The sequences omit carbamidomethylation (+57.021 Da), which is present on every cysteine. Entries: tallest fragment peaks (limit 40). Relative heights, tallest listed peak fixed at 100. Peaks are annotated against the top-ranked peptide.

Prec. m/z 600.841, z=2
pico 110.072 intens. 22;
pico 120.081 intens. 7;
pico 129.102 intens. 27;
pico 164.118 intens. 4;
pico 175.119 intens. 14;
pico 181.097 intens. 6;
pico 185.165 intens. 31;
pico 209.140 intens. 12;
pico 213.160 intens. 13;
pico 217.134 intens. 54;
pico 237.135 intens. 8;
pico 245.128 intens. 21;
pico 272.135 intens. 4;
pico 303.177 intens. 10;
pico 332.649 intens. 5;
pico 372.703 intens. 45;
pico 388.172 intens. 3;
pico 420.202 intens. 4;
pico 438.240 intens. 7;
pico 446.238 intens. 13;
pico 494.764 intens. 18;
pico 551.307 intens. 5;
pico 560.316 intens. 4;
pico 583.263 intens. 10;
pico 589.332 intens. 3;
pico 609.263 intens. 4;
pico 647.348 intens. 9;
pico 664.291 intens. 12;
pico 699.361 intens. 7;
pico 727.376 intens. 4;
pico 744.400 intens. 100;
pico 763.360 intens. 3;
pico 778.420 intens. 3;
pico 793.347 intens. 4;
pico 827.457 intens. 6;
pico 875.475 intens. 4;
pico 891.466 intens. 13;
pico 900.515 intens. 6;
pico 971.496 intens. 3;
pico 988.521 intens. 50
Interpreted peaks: {"175.119": "y1", "303.177": "y2", "560.316": "y4", "647.348": "y5", "744.400": "y6", "372.703": "y6++", "891.466": "y7", "446.238": "y7++", "988.521": "y8", "494.764": "y8++", "551.307": "y9++", "213.160": "b2", "727.376": "y6-NH3", "971.496": "y8-NH3", "185.165": "a2", "217.134": "internal-PF-CO", "245.128": "internal-PF", "120.081": "immonium F"}
Call: VLPFPSKEQR
Chance of being right: 99%
PTMs: none
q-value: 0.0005
Measured neutral mass: 1199.667 Da
Specificity: one end was not made by the enzyme
Order not fixed by the main ion series: K7-E8

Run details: The digestion used trypsin. Instrument: Q Exactive HF-X.